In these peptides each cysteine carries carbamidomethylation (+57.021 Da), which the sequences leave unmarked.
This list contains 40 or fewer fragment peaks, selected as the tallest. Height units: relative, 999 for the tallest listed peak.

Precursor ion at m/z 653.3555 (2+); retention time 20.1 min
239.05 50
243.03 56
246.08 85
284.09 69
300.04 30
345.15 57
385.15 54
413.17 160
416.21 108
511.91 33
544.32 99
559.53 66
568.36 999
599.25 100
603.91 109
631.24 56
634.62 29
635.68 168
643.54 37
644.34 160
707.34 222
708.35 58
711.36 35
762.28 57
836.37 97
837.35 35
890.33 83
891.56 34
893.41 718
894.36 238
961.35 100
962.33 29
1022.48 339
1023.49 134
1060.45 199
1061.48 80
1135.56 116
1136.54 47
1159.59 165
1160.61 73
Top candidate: VALEGEYQAVVK
Assignment confidence: 0.99
PTMs: none
Calculated mass: 1304.6976 Da
Error: -0.9 ppm
Matched intensity: 90%
Fragment ions:
568.36 → y10++
893.41 → y8+
1022.48 → y9+
894.36 → y8+ isotope
707.34 → y6+
1060.45 → b10+
1159.59 → b11+
644.34 → prec-H2O++
413.17 → b4+
1023.49 → y9+ isotope
1135.56 → y10+
603.91 → y11++
416.21 → y4+
961.35 → b9+
599.25 → b6+
544.32 → y5+
836.37 → y7+
246.08 → y2+
890.33 → b8+
1061.48 → b10+ isotope
1160.61 → b11+ isotope
284.09 → b3+
708.35 → y6+ isotope
345.15 → y3+
762.28 → b7+
385.15 → a4+
1136.54 → y10+ isotope
837.35 → y7+ isotope
511.91 → y9++
962.33 → b9+ isotope

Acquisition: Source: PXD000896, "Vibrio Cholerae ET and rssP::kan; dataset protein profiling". Sample organism: Vibrio cholerae. Recorded for this sample: strain: N16961 (El Tor O1); material: culture supernatant; genotype: rssP::kan (rhombosortase VC1981 insertion mutant); medium: LB broth; fraction: gel segment 10. Proteins were proteolysed with trypsin. Acquisition was done on LTQ Orbitrap Velos. Fragments were measured at unit resolution, so match them within 0.5 m/z.